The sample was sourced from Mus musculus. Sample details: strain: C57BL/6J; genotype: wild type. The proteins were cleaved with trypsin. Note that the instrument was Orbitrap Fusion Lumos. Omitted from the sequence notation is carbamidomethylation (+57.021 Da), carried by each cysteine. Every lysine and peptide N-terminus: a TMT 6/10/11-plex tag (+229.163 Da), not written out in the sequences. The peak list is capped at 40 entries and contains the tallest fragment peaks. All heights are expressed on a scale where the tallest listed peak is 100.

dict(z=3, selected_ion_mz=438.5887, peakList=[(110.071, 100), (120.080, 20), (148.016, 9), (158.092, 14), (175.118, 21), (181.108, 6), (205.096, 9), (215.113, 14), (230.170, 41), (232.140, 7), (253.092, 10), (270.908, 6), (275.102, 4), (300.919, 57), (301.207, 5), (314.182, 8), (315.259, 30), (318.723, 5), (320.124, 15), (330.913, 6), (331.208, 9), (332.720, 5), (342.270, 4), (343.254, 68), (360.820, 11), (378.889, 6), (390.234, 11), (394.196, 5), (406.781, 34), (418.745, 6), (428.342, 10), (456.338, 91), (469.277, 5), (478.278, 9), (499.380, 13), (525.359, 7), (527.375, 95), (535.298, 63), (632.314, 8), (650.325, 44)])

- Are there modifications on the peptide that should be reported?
  Yes, deamidation on N5.

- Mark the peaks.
  y1 = 175.118 | y2 = 232.140 | y3 = 331.208 | y4 = 478.278 | y5 = 535.298 | y6 = 650.325 | y7^2 = 394.196 | b1 = 343.254 | b2 = 456.338 | b3 = 527.375 | b4^2 = 332.720 | b5^2 = 390.234 | b6^2 = 418.745 | y1-NH3 = 158.092 | y2-NH3 = 215.113 | y3-NH3 = 314.182 | a1 = 315.259 | a2 = 428.342 | a3 = 499.380 | internal GF = 205.096 | internal HN[Deamidated] = 253.092 | internal N[Deamidated]GF = 320.124 | imm H = 110.071 | imm F = 120.080 | tag ion = 230.170

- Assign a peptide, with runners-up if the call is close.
  1. ILAHN[Deamidated]GFVGR, probability 0.99